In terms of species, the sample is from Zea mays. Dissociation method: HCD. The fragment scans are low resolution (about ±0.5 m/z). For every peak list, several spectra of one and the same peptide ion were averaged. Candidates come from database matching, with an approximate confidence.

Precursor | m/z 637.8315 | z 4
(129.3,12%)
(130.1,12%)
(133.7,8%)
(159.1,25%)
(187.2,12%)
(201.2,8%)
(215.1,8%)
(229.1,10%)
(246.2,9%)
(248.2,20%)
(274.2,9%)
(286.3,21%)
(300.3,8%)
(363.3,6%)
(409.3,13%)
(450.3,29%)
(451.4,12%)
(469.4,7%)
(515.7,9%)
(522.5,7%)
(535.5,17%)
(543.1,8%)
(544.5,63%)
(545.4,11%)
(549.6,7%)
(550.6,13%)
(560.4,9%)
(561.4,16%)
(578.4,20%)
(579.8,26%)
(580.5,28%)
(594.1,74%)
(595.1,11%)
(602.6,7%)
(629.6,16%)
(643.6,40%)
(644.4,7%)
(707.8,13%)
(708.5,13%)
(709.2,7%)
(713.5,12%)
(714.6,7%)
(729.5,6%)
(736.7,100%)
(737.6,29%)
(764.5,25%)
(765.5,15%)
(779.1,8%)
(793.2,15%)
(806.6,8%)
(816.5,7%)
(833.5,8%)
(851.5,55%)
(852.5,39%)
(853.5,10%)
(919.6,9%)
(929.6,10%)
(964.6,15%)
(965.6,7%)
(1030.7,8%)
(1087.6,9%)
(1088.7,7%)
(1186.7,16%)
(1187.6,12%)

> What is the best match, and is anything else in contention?
ADILHEHLTGVVEGLLSWQSDTK
Estimated confidence: 99%

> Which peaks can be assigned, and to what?
y2 at 248.2, y3 at 363.3, y4 at 450.3, y5 at 578.4, y6 at 764.5, y7 at 851.5, y8 at 964.6, b2 at 187.2, b3 at 300.3, b7 at 816.5, b8 at 929.6, b9 at 1030.7, b10 at 1087.6, b10^2+ at 544.5, b11 at 1186.7, b11^2+ at 594.1, b12^2+ at 643.6, b14^2+ at 736.7, b15^2+ at 793.2, b20^3+ at 729.5, y1-H2O at 129.3, y5-H2O at 560.4, y7-H2O at 833.5, a5 at 522.5, y4 13C at 451.4, y6 13C at 765.5, y8 13C at 965.6, b10 13C at 1088.7, b11 13C at 1187.6

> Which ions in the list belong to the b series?
b2, b3, b7, b8, b9, b10, b11, b12, b14, b15 and b20.